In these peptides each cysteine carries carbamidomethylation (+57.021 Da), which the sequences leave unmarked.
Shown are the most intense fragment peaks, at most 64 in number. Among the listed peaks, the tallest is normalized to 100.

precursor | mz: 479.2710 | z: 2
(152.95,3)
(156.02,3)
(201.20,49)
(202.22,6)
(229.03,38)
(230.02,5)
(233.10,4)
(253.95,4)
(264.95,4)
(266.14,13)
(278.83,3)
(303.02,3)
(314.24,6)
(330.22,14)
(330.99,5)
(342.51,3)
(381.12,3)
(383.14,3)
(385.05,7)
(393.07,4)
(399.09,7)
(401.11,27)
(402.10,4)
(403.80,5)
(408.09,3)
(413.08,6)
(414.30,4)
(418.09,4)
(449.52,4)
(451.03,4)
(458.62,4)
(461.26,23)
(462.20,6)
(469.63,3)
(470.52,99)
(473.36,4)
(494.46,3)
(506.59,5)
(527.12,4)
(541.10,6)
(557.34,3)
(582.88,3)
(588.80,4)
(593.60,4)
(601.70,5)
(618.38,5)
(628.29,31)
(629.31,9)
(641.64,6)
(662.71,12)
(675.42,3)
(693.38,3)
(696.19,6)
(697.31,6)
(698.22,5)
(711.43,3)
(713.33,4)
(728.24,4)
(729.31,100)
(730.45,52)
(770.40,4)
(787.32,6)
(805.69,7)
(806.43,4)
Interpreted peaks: 152.95 = y1, 201.20 = a2, 229.03 = b2, 266.14 = y2, 330.22 = b3, 399.09 = b4-H2O, 470.52 = parent-H2O 2+, 527.12 = b5-H2O, 628.29 = y5, 629.31 = y5 isotope, 711.43 = y6-H2O, 729.31 = y6, 730.45 = y6 isotope, 787.32 = b7-H2O
Likeliest peptide: DLTSQFLK(+6.02)
Match confidence: 99%
Molecular formula: C37[13C]6H70N10O14
Intensity explained: 62%
Bond coverage: 4 of 7
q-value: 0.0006
Source protein: Protein Niban 1 (Niban1, Q3UW53)
Location: 53-60
Stretches of unproven order: D1-L2, S4-F6

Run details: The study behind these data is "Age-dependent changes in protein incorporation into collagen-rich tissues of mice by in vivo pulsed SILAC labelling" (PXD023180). Sample origin: Mus musculus. Conditions of this sample: treatment: pulsed SILAC heavy lysine diet. The proteins were cleaved with trypsin. Fragment ions were generated by CID. Low-resolution MS/MS; allow 0.5 m/z on fragment masses.